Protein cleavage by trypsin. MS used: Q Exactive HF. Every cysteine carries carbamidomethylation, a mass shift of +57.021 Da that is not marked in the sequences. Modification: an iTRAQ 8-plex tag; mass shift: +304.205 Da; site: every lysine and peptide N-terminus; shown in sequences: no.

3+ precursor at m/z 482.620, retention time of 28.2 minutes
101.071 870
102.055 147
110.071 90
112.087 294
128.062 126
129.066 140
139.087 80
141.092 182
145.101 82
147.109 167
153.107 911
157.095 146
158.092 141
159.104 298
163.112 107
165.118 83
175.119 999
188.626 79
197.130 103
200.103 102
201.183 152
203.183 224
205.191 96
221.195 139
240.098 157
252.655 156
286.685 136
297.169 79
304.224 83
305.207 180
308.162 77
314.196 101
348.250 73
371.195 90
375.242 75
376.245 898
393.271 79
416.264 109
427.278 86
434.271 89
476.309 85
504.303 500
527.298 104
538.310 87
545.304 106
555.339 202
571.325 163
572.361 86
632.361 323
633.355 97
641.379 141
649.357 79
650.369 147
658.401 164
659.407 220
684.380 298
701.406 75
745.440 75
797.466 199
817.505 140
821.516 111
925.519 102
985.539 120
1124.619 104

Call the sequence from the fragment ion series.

Precursor: m/z 482.620; charge: 3+; neutral mass: 1444.838 Da.

y ladder, read from the C-terminal end, beginning with water plus a proton (19.018):
y1 175.119: +156.101 = R
y? 572.361: +397.242 = an unresolved gap
y? 701.406: +129.045 = E
The last y ion falls 744.44 short of MH+, which corresponds to an unresolved gap

b series, read from the N-terminus, beginning at a proton (1.007):
b1 376.245: +375.238 = A with the terminal +304.21
b2 504.303: +128.058 = Q
b3 632.361: +128.058 = Q
b4 745.440: +113.079 = L/I

Together the steps give AQQLE(397.242 Da)R, with each open stretch written as its mass. Each L may be isoleucine.

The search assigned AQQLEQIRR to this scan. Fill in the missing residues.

QIR weighs 397.244, for the gap of 397.242.
Its calculated mass is 1444.842 Da, and the precursor gives 1444.838.

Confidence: confident
Labelled peaks:
imm Q: 101.071
imm E: 102.055
imm R-17: 112.087
y1-17: 158.092
y1: 175.119
y4(2+): 286.685
y2-17: 314.196
a1: 348.250
b1: 376.245
y3-17: 427.278
a2: 476.309
b2: 504.303
y8-17(2+): 527.298
y4-17: 555.339
y4: 572.361
b3: 632.361
y5-17: 684.380
y5: 701.406
b4: 745.440
y6-17: 797.466
y7-17: 925.519
b6-17: 985.539